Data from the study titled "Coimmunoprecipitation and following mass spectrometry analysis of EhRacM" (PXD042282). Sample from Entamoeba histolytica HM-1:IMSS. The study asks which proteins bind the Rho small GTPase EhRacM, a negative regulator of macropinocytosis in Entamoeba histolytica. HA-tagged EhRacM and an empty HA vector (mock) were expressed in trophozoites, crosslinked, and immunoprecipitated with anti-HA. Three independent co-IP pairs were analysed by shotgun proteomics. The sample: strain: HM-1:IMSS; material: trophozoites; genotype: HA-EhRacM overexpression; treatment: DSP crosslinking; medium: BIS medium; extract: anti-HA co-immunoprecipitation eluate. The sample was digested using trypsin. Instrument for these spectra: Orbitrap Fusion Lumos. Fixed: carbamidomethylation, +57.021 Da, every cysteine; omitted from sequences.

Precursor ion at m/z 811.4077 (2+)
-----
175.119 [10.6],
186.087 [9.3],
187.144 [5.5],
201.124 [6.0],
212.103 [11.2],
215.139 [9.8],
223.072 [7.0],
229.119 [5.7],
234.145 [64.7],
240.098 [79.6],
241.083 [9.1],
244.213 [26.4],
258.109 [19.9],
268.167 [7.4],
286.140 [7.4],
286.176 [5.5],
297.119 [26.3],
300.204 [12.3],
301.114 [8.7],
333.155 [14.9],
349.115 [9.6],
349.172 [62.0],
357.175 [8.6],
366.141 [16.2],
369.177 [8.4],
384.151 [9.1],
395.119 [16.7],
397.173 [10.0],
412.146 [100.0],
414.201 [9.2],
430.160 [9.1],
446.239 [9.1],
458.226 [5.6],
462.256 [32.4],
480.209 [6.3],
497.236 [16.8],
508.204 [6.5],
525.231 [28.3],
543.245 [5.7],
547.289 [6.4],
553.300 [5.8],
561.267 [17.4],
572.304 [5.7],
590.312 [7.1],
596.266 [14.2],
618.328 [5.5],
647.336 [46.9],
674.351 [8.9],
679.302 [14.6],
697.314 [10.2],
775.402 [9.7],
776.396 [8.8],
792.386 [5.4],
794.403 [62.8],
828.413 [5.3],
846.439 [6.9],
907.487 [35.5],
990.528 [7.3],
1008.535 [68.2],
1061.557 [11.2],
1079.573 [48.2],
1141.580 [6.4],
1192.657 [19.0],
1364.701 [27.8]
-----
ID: EQGDLATLFGQIN(deam)SK 0.99
Modifications: deamidation on N13 | Formula: C70H112N18O26 | Monoisotopic mass: 1620.7995 Da | Precursor mass error: +0.8 ppm | Backbone bonds with an ion: 11 of 14 | Taxon: Entamoeba histolytica | Neutral mass: 1620.801 Da | Stretches of unproven order: E1-Q2, G3-D4, S14-K15
Annotation: 186.087: internal-QG; 187.144: internal-TL-CO; 201.124: internal-DL-CO; 215.139: internal-TL; 229.119: internal-DL; 234.145: y2; 240.098: b2-H2O; 241.083: b2-NH3; 258.109: b2; 268.167: internal-LAT-H2O; 286.140: internal-GDL; 286.176: internal-LAT; 297.119: b3-H2O; 301.114: internal-QGD; 333.155: internal-FGQ; 349.172: y3; 357.175: internal-QIN(deam); 412.146: b4-H2O; 414.201: internal-QGDL; 430.160: b4; 446.239: internal-LFGQ; 462.256: y4; 525.231: b5-H2O; 543.245: b5; 572.304: y5-H2O; 590.312: y5; 596.266: b6-H2O; 647.336: y6; 697.314: b7-H2O; 776.396: y7-H2O; 794.403: y7; 828.413: b8; 907.487: y8; 990.528: y9-H2O; 1008.535: y9; 1061.557: y10-H2O; 1079.573: y10; 1192.657: y11; 1364.701: y13